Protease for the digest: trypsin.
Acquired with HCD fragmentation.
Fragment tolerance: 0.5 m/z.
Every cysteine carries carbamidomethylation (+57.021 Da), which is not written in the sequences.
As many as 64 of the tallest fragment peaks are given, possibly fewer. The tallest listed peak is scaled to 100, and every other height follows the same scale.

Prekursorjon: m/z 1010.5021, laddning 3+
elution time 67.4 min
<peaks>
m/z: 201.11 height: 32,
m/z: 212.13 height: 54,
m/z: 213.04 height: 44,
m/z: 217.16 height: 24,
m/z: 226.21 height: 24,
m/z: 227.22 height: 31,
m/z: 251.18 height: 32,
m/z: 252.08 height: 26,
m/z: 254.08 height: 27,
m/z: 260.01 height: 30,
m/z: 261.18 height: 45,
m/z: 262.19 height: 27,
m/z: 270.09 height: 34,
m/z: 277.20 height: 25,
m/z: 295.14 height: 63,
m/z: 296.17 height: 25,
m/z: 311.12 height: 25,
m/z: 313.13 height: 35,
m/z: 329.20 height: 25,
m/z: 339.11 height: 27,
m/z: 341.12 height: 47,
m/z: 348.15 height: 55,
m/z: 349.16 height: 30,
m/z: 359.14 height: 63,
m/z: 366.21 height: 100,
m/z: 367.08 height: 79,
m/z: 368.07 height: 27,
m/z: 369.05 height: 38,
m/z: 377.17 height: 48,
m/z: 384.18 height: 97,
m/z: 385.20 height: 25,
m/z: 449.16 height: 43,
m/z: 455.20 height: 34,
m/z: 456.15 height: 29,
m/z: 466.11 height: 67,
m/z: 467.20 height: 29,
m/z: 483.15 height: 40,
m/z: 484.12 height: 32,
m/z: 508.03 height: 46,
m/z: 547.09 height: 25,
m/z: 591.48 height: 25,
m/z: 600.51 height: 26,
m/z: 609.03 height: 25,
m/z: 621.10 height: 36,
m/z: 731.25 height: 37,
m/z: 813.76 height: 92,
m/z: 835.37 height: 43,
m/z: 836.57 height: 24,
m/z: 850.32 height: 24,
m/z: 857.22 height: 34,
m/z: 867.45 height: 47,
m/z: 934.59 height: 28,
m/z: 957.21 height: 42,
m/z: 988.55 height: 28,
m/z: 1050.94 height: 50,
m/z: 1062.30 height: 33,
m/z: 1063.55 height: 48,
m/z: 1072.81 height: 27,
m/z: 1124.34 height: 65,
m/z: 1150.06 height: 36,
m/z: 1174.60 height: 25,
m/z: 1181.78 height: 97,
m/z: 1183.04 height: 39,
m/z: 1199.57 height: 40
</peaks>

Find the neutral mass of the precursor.
The value is 3028.484 Da, the product of (m/z − 1.00728) and 3.

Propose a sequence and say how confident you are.
NPTAVWDFWSLSPESLHQVTILMSDR, near certain

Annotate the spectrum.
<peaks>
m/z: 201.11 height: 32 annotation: unknown,
m/z: 212.13 height: 54 annotation: b2,
m/z: 213.04 height: 44 annotation: unknown,
m/z: 217.16 height: 24 annotation: unknown,
m/z: 226.21 height: 24 annotation: unknown,
m/z: 227.22 height: 31 annotation: unknown,
m/z: 251.18 height: 32 annotation: unknown,
m/z: 252.08 height: 26 annotation: unknown,
m/z: 254.08 height: 27 annotation: unknown,
m/z: 260.01 height: 30 annotation: unknown,
m/z: 261.18 height: 45 annotation: unknown,
m/z: 262.19 height: 27 annotation: unknown,
m/z: 270.09 height: 34 annotation: unknown,
m/z: 277.20 height: 25 annotation: unknown,
m/z: 295.14 height: 63 annotation: b3-H2O,
m/z: 296.17 height: 25 annotation: unknown,
m/z: 311.12 height: 25 annotation: y5++,
m/z: 313.13 height: 35 annotation: b3,
m/z: 329.20 height: 25 annotation: unknown,
m/z: 339.11 height: 27 annotation: unknown,
m/z: 341.12 height: 47 annotation: unknown,
m/z: 348.15 height: 55 annotation: unknown,
m/z: 349.16 height: 30 annotation: unknown,
m/z: 359.14 height: 63 annotation: unknown,
m/z: 366.21 height: 100 annotation: unknown,
m/z: 367.08 height: 79 annotation: unknown,
m/z: 368.07 height: 27 annotation: unknown,
m/z: 369.05 height: 38 annotation: unknown,
m/z: 377.17 height: 48 annotation: y3,
m/z: 384.18 height: 97 annotation: b4,
m/z: 385.20 height: 25 annotation: b4 M+1,
m/z: 449.16 height: 43 annotation: unknown,
m/z: 455.20 height: 34 annotation: unknown,
m/z: 456.15 height: 29 annotation: unknown,
m/z: 466.11 height: 67 annotation: unknown,
m/z: 467.20 height: 29 annotation: unknown,
m/z: 483.15 height: 40 annotation: b5,
m/z: 484.12 height: 32 annotation: unknown,
m/z: 508.03 height: 46 annotation: y4,
m/z: 547.09 height: 25 annotation: unknown,
m/z: 591.48 height: 25 annotation: unknown,
m/z: 600.51 height: 26 annotation: y10++,
m/z: 609.03 height: 25 annotation: unknown,
m/z: 621.10 height: 36 annotation: unknown,
m/z: 731.25 height: 37 annotation: unknown,
m/z: 813.76 height: 92 annotation: y14++,
m/z: 835.37 height: 43 annotation: y7,
m/z: 836.57 height: 24 annotation: y7 M+1,
m/z: 850.32 height: 24 annotation: unknown,
m/z: 857.22 height: 34 annotation: y15++,
m/z: 867.45 height: 47 annotation: unknown,
m/z: 934.59 height: 28 annotation: y8,
m/z: 957.21 height: 42 annotation: y17++,
m/z: 988.55 height: 28 annotation: unknown,
m/z: 1050.94 height: 50 annotation: unknown,
m/z: 1062.30 height: 33 annotation: unknown,
m/z: 1063.55 height: 48 annotation: unknown,
m/z: 1072.81 height: 27 annotation: unknown,
m/z: 1124.34 height: 65 annotation: unknown,
m/z: 1150.06 height: 36 annotation: unknown,
m/z: 1174.60 height: 25 annotation: unknown,
m/z: 1181.78 height: 97 annotation: unknown,
m/z: 1183.04 height: 39 annotation: unknown,
m/z: 1199.57 height: 40 annotation: y10
</peaks>

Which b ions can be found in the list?
b2, b3, b4 and b5.

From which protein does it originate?
Vegetative catalase (katA, P26901), residues 157 to 182.

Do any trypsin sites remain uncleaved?
Missed cleavages: none.